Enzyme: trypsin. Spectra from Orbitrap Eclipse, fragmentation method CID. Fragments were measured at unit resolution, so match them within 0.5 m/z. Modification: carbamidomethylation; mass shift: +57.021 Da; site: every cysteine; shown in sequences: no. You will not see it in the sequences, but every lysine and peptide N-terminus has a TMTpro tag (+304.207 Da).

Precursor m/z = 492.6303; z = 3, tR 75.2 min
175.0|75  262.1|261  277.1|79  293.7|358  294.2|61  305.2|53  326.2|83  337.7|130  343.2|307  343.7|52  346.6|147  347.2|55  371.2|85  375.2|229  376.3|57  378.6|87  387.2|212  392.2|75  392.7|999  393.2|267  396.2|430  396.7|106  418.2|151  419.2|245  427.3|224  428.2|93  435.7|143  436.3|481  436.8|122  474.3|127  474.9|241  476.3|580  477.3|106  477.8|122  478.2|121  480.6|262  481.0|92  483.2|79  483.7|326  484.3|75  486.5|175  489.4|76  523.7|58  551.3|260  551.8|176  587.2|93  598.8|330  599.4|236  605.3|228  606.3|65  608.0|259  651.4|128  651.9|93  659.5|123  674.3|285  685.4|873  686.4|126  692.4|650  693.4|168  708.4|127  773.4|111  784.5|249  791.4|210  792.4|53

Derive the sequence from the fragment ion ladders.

Precursor record: m/z 492.6303 | charge 3+ | neutral mass 1474.869 Da.

y ions, from the C-terminus, starting at water plus a proton (19.018):
y1 175.0: +156.0 = R
y2 262.1: +87.1 = S
y3 375.2: +113.1 = L/I
y4 476.3: +101.1 = T
y5 605.3: +129.0 = E
y6 692.4: +87.1 = S
y7 791.4: +99.0 = V
The last y ion falls 684.5 short of MH+, which corresponds to residues not identified by this step

The b series is read from the N-terminus and starts from a proton (1.007):
b1 418.2: +417.2 = L/I with the terminal +304.21
b2 489.4: +71.2 = A
b4 685.4: +196.0 = maybe P + V; order not shown
b5 784.5: +99.1 = V

Reading, N- to C-terminus: LA[196.0 Da]VSETLSR (unresolved stretches are given as masses). Any L could be I.

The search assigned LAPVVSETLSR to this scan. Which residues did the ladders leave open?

- PV: calculated 196.121, observed 196.0
The peptide's calculated mass is 1474.868 Da.

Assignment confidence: very strong, 99%
Fragment annotation: {"175.0": "y1", "262.1": "y2", "343.2": "b4^2", "346.6": "y6^2", "375.2": "y3", "376.3": "y3 M+1", "392.7": "b5^2", "396.2": "y7^2", "418.2": "b1", "436.3": "b6^2", "476.3": "y4", "477.3": "y4 M+1", "489.4": "b2", "551.3": "b8^2", "598.8": "b9-H2O^2", "605.3": "y5", "606.3": "y5 M+1", "608.0": "b9^2", "651.4": "b10^2", "685.4": "b4", "686.4": "b4 M+1", "692.4": "y6", "693.4": "y6 M+1", "784.5": "b5", "791.4": "y7", "792.4": "y7 M+1"}